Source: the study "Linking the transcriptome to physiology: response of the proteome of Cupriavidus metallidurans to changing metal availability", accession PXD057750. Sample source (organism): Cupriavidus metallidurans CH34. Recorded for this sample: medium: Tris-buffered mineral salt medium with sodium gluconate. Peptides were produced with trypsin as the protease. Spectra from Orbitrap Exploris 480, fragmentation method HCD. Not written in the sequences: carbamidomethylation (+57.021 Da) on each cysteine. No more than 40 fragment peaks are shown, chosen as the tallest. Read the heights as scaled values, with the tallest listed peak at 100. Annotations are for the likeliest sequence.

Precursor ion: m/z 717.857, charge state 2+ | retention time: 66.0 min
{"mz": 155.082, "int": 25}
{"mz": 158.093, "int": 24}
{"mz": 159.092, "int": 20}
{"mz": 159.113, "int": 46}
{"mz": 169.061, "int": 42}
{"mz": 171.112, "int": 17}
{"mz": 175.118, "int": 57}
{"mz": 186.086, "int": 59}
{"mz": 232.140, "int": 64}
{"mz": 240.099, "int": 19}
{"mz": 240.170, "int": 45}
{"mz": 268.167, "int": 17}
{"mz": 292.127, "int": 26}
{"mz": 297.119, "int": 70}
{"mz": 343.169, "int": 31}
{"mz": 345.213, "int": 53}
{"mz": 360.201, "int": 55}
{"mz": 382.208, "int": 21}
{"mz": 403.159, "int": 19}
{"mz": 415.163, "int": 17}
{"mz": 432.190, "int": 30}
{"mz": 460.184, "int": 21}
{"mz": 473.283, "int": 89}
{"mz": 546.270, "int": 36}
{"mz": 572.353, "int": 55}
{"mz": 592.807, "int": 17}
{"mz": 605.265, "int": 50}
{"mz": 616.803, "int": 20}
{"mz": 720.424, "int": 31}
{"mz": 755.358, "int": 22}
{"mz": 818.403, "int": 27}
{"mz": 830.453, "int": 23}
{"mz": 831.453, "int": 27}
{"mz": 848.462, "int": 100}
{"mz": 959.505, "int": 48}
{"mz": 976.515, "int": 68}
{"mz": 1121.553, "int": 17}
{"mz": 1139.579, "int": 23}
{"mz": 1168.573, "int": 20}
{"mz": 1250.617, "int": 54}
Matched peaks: nothing assigned
Peptide call: no reliable match